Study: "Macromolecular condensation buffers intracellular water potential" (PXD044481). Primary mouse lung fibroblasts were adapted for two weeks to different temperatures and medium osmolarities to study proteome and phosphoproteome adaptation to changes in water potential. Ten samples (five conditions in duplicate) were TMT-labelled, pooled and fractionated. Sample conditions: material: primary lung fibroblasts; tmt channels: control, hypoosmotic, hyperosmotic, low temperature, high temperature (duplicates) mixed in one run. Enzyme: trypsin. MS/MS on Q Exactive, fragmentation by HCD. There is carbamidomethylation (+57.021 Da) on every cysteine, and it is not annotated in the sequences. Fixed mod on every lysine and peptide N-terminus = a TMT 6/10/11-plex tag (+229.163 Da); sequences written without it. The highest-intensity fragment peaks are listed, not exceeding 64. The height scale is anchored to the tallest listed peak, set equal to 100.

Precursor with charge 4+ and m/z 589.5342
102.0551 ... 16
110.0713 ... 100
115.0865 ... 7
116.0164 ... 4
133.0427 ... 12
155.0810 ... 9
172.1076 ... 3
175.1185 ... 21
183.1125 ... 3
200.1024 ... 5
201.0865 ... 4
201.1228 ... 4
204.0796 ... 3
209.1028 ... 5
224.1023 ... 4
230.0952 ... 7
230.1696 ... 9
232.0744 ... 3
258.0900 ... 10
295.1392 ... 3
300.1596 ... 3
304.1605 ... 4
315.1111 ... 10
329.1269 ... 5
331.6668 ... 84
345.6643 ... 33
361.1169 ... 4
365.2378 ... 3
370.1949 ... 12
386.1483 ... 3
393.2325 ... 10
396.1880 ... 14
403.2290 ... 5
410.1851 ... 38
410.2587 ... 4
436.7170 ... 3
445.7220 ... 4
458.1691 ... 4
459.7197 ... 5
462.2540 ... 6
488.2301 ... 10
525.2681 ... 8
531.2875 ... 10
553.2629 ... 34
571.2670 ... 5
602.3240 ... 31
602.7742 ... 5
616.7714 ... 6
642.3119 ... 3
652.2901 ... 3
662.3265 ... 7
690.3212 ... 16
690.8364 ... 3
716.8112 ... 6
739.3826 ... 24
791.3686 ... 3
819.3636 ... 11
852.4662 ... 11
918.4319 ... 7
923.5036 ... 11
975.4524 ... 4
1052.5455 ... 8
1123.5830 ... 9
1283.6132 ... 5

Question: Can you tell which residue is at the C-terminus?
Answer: The residue is arginine (R).

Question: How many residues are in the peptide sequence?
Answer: 18 residues.

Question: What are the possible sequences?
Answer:
#1 YCHEVGPCAEALHAQVER | firm, 99%

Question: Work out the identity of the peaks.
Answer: 110.07 immonium H, 410.19 b4^2+, 553.26 b2, 345.66 b3^2+, 602.32 y5, 739.38 y6, 175.12 y1, 102.06 immonium E, 690.32 b3, 370.19 y6^2+, 133.04 immonium C(cam), 819.36 b4, 852.47 y7, 923.50 y8, 393.23 b1, 315.11 internal GPC, 258.09 internal PC, 488.23 b6^2+, 531.29 y4, 230.17 cleaved tag, 155.08 internal GP, 1123.58 y10, 1052.55 y9, 525.27 a2, 230.10 internal PC-CO, 918.43 b5, 662.33 a3, 616.77 b8^2+, 462.25 y8^2+, 716.81 b10^2+, 209.10 internal HA, 459.72 b5^2+, 403.23 y3, 329.13 internal PCA, 200.10 internal AQ, 1283.61 y11, 975.45 b6, 458.17 internal PCAE, 361.12 internal CAE, 304.16 y2, 201.09 internal AE, 652.29 b9^2+, 172.11 internal AQ-CO, 642.31 y11^2+, 204.08 internal CA-CO, 232.07 internal CA, 791.37 a4, 386.15 internal GPCA, 690.84 y12^2+, 365.24 a1

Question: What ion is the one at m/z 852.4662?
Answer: Assignment for m/z 852.4662: y7, i.e. the last 7 residues (LHAQVER), charge 1+.